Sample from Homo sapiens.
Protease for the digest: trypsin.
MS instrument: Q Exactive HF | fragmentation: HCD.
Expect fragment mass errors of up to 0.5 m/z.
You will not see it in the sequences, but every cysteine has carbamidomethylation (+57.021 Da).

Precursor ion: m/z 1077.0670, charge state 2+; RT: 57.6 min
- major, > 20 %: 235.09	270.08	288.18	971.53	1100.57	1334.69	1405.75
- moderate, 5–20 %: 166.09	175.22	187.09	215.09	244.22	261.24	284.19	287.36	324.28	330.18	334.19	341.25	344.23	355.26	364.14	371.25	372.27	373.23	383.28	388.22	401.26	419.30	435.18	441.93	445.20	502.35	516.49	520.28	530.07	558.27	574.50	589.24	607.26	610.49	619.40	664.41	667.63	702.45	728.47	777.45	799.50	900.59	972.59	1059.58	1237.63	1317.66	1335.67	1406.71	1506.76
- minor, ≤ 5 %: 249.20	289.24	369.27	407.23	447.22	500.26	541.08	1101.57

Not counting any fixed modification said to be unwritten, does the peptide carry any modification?
No, none to report.

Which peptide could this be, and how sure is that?
GETIFVTAPHEATAGIIGVNR [99%]

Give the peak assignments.
175.22 [y1+] | 388.22 [y3+] | 445.20 [y4+] | 558.27 [y5+] | 728.47 [y7+] | 799.50 [y8+] | 900.59 [y9+] | 971.53 [y10+] | 1100.57 [y11+] | 1237.63 [y12+] | 1334.69 [y13+] | 1405.75 [y14+] | 1506.76 [y15+] | 187.09 [b2+] | 288.18 [b3+] | 401.26 [b4+] | 371.25 [y3-NH3+] | 1317.66 [y13-NH3+] | 270.08 [b3-H2O+] | 383.28 [b4-H2O+] | 373.23 [a4+] | 520.28 [a5+] | 619.40 [y12++ or a6+] | 972.59 [y10+ iso1] | 1101.57 [y11+ iso1] | 1335.67 [y13+ iso1] | 1406.71 [y14+ iso1]